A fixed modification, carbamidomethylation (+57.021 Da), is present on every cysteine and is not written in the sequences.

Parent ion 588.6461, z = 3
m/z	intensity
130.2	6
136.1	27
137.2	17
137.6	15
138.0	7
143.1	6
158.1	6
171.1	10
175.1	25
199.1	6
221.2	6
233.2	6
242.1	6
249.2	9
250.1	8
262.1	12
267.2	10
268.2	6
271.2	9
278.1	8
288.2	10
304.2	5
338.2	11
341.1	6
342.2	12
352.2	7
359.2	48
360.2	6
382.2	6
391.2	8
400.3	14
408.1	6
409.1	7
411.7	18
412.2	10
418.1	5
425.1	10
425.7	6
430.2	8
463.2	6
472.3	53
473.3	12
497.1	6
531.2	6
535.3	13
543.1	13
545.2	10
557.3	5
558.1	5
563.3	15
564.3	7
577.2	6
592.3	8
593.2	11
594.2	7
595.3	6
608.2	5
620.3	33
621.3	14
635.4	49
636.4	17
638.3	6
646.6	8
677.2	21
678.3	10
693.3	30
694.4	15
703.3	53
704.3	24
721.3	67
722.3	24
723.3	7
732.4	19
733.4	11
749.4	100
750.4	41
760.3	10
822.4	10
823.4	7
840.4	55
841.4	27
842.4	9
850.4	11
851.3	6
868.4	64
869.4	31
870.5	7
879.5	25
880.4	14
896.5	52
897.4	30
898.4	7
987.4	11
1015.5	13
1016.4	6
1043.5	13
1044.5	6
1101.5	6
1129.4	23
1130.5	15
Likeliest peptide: RGVSYGTFFNYIALR
Certainty: near certain, 99%
Mods: none; Molecular formula: C83H122N22O21; Mass error: +0.6 ppm; Intensity explained: 62%; Bonds covered: 11 of 14; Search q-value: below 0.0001; Protein: Photosystem antenna protein-like (Tery_2483, Q111Y3); Order taken from the database: R1-S4
Annotated peaks: 175.1 y1, 288.2 y2, 359.2 y3, 472.3 y4, 635.4 y5, 749.4 y6, 896.5 y7, 1043.5 y8, 400.3 b4, 563.3 b5, 620.3 b6, 721.3 b7, 868.4 b8, 1015.5 b9, 1129.4 b10, 703.3 b12++, 158.1 y1-NH3, 271.2 y2-NH3, 732.4 y6-NH3, 879.5 y7-NH3, 382.2 b4-H2O, 545.2 b5-H2O, 850.4 b8-H2O, 425.7 b8-H2O++, 535.3 a5, 136.1 imm Y, 360.2 y3 iso1, 473.3 y4 iso1, 564.3 b5 iso1, 621.3 b6 iso1, 636.4 y5 iso1, 722.3 b7 iso1, 733.4 y6-NH3 iso1, 750.4 y6 iso1, 851.3 b8-H2O iso1, 869.4 b8 iso1, 880.4 y7-NH3 iso1, 897.4 y7 iso1, 1016.4 b9 iso1, 1044.5 y8 iso1, 1130.5 b10 iso1

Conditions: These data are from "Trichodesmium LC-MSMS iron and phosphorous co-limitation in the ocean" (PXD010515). The biological source of the sample is Trichodesmium erythraeum IMS101. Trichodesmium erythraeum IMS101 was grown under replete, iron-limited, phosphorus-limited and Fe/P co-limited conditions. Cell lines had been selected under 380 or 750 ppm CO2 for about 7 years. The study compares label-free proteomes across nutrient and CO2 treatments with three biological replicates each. Conditions of this sample: strain: IMS101. Peptides were produced with trypsin as the protease. The instrument was Orbitrap Fusion. Expect fragment mass errors of up to 0.5 m/z.